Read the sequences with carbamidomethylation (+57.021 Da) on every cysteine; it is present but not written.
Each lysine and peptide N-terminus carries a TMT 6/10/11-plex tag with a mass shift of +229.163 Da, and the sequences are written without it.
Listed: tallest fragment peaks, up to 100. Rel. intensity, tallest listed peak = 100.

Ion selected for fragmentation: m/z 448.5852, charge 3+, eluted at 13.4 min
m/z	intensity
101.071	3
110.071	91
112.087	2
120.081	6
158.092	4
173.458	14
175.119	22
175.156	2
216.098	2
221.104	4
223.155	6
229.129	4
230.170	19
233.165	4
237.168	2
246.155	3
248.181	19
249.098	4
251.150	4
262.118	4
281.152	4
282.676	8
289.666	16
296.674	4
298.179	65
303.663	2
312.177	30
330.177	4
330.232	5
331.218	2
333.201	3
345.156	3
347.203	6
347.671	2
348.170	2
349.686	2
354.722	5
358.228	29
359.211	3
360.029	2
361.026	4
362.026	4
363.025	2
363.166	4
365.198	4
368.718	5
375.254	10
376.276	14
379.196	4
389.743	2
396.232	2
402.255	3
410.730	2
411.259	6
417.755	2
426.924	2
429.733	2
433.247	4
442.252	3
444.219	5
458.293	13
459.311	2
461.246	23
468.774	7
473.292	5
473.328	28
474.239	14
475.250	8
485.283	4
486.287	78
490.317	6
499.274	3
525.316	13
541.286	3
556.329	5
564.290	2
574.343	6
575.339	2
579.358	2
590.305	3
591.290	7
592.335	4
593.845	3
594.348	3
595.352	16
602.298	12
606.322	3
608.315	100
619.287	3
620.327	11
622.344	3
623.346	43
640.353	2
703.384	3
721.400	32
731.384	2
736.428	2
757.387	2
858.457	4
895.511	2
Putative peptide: QQHIFNTAR
Posterior probability: 0.99
PTMs: only the fixed ones
Chemical formula: C56[13C]4H95N18[15N]O16
Mass error: +2.2 ppm
Backbone bonds with an ion: 8 of 8
From protein: WD repeat-containing protein 62 (WDR62, O43379)
Position in protein: 103-111
Taxon: Homo sapiens
Order not shown by the fragments: none
Marked peaks:
101.071 → immonium Q
110.071 → immonium H
112.087 → immonium R-NH3
120.081 → immonium F
158.092 → y1-NH3
175.119 → y1
216.098 → int NT
223.155 → int HI-CO
229.129 → y2-NH3
230.170 → whole tag
246.155 → y2
251.150 → int HI
262.118 → int FN
303.663 → b3-NH3^2
312.177 → b3^2
330.177 → y3-NH3
330.232 → a1
345.156 → int FNT-H2O
347.203 → y3
358.228 → b1
363.166 → int FNT
368.718 → b4^2
429.733 → y7^2
433.247 → b5-H2O^2
442.252 → b5^2
444.219 → y4-NH3
458.293 → a2
461.246 → y4
486.287 → b2
499.274 → b6^2
541.286 → b7-NH3^2
590.305 → y5-H2O
591.290 → y5-NH3
595.352 → a3
606.322 → b3-NH3
608.315 → y5
623.346 → b3
703.384 → y6-H2O
721.400 → y6
736.428 → b4
858.457 → y7

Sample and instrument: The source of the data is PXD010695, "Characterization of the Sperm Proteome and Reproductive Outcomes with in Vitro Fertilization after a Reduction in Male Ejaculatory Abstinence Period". Species sampled: Homo sapiens. The protease here was trypsin. Run on Orbitrap Fusion, fragmented with HCD.